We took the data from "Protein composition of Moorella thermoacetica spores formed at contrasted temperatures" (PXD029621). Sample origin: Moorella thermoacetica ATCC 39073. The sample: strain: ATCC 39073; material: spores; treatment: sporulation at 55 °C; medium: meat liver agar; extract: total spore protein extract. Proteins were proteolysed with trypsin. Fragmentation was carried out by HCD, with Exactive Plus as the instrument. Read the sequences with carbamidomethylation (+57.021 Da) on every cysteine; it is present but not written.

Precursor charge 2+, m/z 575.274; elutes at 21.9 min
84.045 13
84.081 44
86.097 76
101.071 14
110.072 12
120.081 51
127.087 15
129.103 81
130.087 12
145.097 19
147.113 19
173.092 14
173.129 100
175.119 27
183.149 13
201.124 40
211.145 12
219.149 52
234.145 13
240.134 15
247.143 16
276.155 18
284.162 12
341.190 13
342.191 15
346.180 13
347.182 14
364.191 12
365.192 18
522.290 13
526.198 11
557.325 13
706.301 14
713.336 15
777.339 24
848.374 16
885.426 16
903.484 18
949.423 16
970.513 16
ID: SLTAACM(+15.99)VH(+15.99)K [moderate, 75%]
Observed mass: 1148.533 Da
Peak labels: 173.129 a2; 129.103 y1-H2O; 86.097 immonium L/I; 84.081 immonium K-NH3; 201.124 b2; 777.339 y6; 147.113 y1; 949.423 y8; 848.374 y7; 885.426 y8-CH4SO; 713.336 y6-CH4SO; 706.301 y5; 284.162 b3-H2O; 110.072 immonium H; 130.087 y1-NH3